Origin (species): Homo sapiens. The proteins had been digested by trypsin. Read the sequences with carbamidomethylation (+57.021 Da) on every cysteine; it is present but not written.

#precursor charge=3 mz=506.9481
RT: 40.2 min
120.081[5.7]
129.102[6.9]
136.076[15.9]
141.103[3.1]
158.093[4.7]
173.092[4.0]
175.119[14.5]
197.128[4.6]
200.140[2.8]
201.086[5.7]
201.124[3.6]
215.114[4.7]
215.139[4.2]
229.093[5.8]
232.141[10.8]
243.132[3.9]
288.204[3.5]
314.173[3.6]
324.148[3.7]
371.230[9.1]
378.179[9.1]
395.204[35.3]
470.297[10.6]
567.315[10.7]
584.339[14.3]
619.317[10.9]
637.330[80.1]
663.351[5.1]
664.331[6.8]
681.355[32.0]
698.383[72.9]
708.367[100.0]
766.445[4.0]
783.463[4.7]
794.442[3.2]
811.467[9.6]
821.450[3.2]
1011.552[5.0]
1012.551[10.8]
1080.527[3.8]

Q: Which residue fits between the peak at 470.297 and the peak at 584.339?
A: The gap equals 114.042 and corresponds to asparagine (N), which has a residue mass of 114.043.

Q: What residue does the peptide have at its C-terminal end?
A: It is arginine (R).

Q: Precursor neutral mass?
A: 1517.822 Da, the result of (m/z minus 1.00728) times 3.

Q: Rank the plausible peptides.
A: KELVNNLAEIYGR - 0.99

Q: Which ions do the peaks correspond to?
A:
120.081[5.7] unknown
129.102[6.9] unknown
136.076[15.9] imm. Y
141.103[3.1] unknown
158.093[4.7] y1-NH3
173.092[4.0] int(AE-CO)
175.119[14.5] y1
197.128[4.6] unknown
200.140[2.8] unknown
201.086[5.7] int(AE)
201.124[3.6] unknown
215.114[4.7] y2-NH3
215.139[4.2] int(EL-CO)
229.093[5.8] int(NN)
232.141[10.8] y2
243.132[3.9] int(EL)
288.204[3.5] unknown
314.173[3.6] int(LAE)
324.148[3.7] unknown
371.230[9.1] b3
378.179[9.1] y3-NH3
395.204[35.3] y3
470.297[10.6] b4
567.315[10.7] b5-NH3
584.339[14.3] b5
619.317[10.9] y5-H2O
637.330[80.1] y5
663.351[5.1] unknown
664.331[6.8] unknown
681.355[32.0] b6-NH3
698.383[72.9] b6
708.367[100.0] y6
766.445[4.0] unknown
783.463[4.7] unknown
794.442[3.2] b7-NH3
811.467[9.6] b7
821.450[3.2] y7
1011.552[5.0] b9
1012.551[10.8] unknown
1080.527[3.8] unknown

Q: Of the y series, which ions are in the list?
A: y1, y2, y3, y5, y6 and y7.